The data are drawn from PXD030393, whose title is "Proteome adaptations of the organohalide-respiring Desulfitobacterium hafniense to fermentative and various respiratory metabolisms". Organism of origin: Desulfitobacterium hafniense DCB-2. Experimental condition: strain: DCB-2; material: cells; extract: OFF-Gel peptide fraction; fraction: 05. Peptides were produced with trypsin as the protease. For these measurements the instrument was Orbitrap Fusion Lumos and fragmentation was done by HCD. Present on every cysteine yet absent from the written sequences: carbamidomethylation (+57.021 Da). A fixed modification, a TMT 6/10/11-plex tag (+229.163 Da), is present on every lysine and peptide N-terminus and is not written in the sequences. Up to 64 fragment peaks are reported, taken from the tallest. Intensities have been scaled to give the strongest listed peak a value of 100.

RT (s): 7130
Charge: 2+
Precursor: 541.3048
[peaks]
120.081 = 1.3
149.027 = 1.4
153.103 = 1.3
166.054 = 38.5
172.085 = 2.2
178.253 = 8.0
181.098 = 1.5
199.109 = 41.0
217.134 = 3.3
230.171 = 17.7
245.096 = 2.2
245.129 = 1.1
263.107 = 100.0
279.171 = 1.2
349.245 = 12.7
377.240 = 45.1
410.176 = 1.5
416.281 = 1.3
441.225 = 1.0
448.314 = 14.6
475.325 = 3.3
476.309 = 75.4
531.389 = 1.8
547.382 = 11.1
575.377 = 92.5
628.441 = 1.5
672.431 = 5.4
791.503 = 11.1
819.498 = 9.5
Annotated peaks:
- y1 +M[+15.9949], 166.054
- y2 +P, 263.107
- y3 +F, 410.176
- b1 +F, 377.240
- b2 +V, 476.309
- b3 +V, 575.377
- b4 +P, 672.431
- b5 +F, 819.498
- y2-CH4SO, 199.109
- y2-H2O, 245.096
- a1, 349.245
- a2, 448.314
- a3, 547.382
- a5, 791.503
- PF-CO internal, 217.134
- PF internal, 245.129
- imm(F), 120.081
- whole tag, 230.171
Assignment: FVVPFPM[+15.9949] 99%
Error: +6.4 ppm; Cleavages seen: 6 of 6; From protein: Flagellar Assembly Protein A N-terminal region domain-containing protein (Dhaf_4099, B8FTL6); Residues: 40-46; Organism: Desulfitobacterium hafniense; Cleavage: one end was not made by the enzyme; Residues whose order the peaks leave open: none